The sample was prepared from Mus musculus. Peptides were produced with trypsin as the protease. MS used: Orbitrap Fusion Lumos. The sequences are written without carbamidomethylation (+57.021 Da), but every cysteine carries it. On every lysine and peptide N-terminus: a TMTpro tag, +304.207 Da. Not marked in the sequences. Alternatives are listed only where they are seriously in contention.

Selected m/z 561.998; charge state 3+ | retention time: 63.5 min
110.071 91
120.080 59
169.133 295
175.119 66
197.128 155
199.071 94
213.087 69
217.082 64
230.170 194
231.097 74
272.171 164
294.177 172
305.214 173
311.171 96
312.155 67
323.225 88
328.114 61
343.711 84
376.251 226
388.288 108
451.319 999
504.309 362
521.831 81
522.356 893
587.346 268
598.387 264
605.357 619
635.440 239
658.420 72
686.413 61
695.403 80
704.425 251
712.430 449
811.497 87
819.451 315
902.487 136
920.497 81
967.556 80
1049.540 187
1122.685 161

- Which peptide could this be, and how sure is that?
  AQTVDTEIAK
Chance of being right: 0.99

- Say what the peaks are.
  451.32 y1, 522.36 y2, 635.44 y3, 376.25 b1, 504.31 b2, 605.36 b3, 704.43 b4, 819.45 b5, 920.50 b6, 1049.54 b7, 587.35 b3-H2O, 686.41 b4-H2O, 902.49 b6-H2O, 199.07 int. DT-H2O, 213.09 int. TE-H2O, 217.08 int. DT, 231.10 int. TE, 305.21 cleaved tag

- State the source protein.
  Serine/threonine-protein phosphatase 4 regulatory subunit 1 (Ppp4r1, Q8K2V1), residues 635 to 644.

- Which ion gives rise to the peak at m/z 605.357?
  m/z 605.357, ion b3, the first 3 residues (AQT), charge 1+.